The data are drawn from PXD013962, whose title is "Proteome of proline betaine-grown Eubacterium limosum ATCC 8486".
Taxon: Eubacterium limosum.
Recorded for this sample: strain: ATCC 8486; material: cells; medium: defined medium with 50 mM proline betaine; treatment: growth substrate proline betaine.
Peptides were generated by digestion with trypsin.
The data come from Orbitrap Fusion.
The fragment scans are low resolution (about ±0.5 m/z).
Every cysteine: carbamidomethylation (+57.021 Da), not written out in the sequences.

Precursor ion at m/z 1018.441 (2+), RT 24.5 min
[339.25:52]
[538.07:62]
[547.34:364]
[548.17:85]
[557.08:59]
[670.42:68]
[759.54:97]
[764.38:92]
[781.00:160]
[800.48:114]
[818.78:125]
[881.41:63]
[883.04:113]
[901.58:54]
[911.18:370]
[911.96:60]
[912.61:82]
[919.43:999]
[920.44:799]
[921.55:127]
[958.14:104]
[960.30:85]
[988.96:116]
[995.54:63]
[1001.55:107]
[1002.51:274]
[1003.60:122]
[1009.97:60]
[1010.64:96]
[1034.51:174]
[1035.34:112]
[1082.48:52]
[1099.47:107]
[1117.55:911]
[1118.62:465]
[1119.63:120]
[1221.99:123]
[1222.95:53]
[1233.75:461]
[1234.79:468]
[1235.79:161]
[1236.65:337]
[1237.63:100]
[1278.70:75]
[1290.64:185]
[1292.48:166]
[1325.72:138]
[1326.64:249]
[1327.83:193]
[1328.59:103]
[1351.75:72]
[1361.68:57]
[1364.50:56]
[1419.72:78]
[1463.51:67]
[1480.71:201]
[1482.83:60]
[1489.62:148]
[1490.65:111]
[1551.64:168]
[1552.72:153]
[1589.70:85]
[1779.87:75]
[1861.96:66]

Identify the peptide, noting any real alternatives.
KENLAEDSDDPCDVLCR, 99%

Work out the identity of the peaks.
y4 (547.34), y7 (919.43), y8 (1034.51), y10 (1236.65), y11 (1351.75), y12 (1480.71), y13 (1551.64), b7 (800.48), b9 (1002.51), b10 (1117.55), b13 (1489.62), b16 (1861.96), y7-H2O (901.58), y12-NH3 (1463.51), b10-H2O (1099.47), y4 iso1 (548.17), b9 iso1 (1003.60), y8 iso1 (1035.34), b10 iso1 (1118.62), y10 iso1 (1237.63), b13 iso1 (1490.65), y13 iso1 (1552.72)